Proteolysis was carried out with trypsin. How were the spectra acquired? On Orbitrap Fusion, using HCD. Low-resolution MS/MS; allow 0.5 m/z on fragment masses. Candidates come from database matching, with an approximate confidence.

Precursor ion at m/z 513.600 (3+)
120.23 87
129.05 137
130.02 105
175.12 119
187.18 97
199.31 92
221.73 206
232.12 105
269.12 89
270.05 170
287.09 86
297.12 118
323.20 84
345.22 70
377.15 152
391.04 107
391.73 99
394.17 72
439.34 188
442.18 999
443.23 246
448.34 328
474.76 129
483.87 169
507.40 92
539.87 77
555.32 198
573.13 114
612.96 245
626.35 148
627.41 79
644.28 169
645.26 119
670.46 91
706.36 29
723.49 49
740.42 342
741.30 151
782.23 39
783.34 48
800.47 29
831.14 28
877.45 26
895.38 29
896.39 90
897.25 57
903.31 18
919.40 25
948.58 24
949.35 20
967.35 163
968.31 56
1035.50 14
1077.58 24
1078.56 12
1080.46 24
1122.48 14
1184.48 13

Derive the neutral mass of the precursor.
The calculation (m/z − 1.00728) × 3 returns 1537.778 Da.

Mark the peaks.
442.18 y4, 740.42 y7, 448.34 b7-H2O++, 443.23 y4 13C, 612.96 y11++, 221.73 y4++, 555.32 y5, 439.34 y8++, 483.87 b8-H2O++, 644.28 b5-H2O, 967.35 b8-NH3, 741.30 y7 13C, 626.35 y6, 474.76 y9++, 175.12 y1, 297.12 b2-H2O, 573.13 b4-H2O, 232.12 y2, 287.09 a2, 627.41 y6 13C, 345.22 y3, 968.31 b8-NH3 13C, 782.23 b6-NH3, 706.36 y12++, 895.38 b7-H2O, 877.45 y8, 1080.46 b9-NH3, 1077.58 y10, 948.58 y9, 1078.56 y10 13C

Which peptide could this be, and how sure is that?
QWFEAHNALPLGR, 0.99

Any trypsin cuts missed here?
No, none.